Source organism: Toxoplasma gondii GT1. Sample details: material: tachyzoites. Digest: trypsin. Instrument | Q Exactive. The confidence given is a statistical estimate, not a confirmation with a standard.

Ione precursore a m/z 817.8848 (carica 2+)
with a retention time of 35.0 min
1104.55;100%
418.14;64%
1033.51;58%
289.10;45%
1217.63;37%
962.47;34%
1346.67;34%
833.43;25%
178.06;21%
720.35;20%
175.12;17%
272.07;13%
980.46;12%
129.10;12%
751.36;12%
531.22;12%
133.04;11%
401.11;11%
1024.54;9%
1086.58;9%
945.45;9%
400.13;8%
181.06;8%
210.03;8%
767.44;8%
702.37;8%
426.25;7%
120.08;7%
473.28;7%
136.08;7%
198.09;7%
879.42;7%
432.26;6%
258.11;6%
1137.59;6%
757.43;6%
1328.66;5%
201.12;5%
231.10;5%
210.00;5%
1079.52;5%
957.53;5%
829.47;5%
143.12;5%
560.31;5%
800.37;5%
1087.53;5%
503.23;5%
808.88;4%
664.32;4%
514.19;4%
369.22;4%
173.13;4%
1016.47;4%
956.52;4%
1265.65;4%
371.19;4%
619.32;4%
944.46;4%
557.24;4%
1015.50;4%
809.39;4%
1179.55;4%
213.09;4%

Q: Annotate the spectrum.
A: 175.12 = y1+ +R | 432.26 = y4+ +SGL | 560.31 = y5+ +Q | 720.35 = y6+ +C[Carbamidomethyl] | 833.43 = y7+ +L | 962.47 = y8+ +E | 1033.51 = y9+ +A | 1104.55 = y10+ +A | 1217.63 = y11+ +I | 1346.67 = y12+ +E | 289.10 = b2+ +C[Carbamidomethyl]Q | 418.14 = b3+ +E | 531.22 = b4+ +I | 944.46 = y8-H2O+ | 945.45 = y8-NH3+ | 1015.50 = y9-H2O+ | 1328.66 = y12-H2O+ | 272.07 = b2-NH3+ | 400.13 = b3-H2O+ | 401.11 = b3-NH3+ | 514.19 = b4-NH3+ | 133.04 = a1+ | 503.23 = a4+ | 808.88 = prec-H2O++ | 258.11 = QE internal | 371.19 = QEI internal

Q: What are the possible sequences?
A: C[Carbamidomethyl]QEIAAELC[Carbamidomethyl]QSGLR
Reliability: 0.99

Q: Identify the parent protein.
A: Micronemal protein 1 (MIC1, O00834), residues 45 to 58.

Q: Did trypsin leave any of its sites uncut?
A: None.